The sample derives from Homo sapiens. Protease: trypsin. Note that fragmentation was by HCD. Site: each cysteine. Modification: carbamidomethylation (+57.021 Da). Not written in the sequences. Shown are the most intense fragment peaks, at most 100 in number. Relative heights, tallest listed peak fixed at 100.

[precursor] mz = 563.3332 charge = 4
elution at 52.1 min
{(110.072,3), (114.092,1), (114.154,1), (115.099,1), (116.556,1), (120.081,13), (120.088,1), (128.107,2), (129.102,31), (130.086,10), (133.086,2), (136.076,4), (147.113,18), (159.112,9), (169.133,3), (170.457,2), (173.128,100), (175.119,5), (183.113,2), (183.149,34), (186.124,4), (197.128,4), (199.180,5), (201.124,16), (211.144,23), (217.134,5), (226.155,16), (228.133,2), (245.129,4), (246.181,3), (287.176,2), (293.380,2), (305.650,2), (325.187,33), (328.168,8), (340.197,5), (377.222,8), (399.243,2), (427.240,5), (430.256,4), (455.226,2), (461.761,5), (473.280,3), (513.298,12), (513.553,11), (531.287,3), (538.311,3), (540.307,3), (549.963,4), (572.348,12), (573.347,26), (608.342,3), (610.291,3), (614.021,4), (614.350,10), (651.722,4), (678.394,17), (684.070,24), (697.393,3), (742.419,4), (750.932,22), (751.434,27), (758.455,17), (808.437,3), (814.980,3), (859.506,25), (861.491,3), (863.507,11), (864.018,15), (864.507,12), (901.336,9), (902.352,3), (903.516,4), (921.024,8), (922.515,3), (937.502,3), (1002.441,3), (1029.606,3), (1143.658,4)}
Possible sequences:
1) SLPLNPKPFLNGLTGKPVMVK, probability 99%
Calculated mass: 2249.2970 Da; Precursor error: +3.0 ppm; Matched intensity: 75%; Backbone bonds with an ion: 14 of 20; From protein: Small nuclear ribonucleoprotein F (SNRPF, P62306); Species: Homo sapiens; Neutral mass: 2249.304 Da
Identified fragments: 173.13 a2; 183.15 int. LP-CO; 325.19 int. PLN; 129.10 y1-H2O; 751.43 y14²⁺ iso1; 573.35 y5; 859.51 y8; 684.07 y19³⁺; 211.14 int. LP; 750.93 y14²⁺; 147.11 y1; 758.46 y7; 226.16 int. PK; 201.12 b2; 120.08 Imm-F; 513.30 y19⁴⁺; 513.55 y19⁴⁺ iso1; 863.51 y16²⁺; 130.09 y1-NH3; 377.22 y3; 328.17 int. PVM; 217.13 int. PF-CO; 340.20 int. NPK; 427.24 int. PVMV; 245.13 int. PF; 651.72 y18³⁺; 197.13 int. PV; 742.42 y14-NH3²⁺; 430.26 y8²⁺; 1143.66 y11; 614.02 y17³⁺; 186.12 int. GK; 246.18 y2; 1029.61 y10; 814.98 y15²⁺; 169.13 int. PV-CO; 228.13 int. LN; 287.18 y5²⁺; 183.11 b2-H2O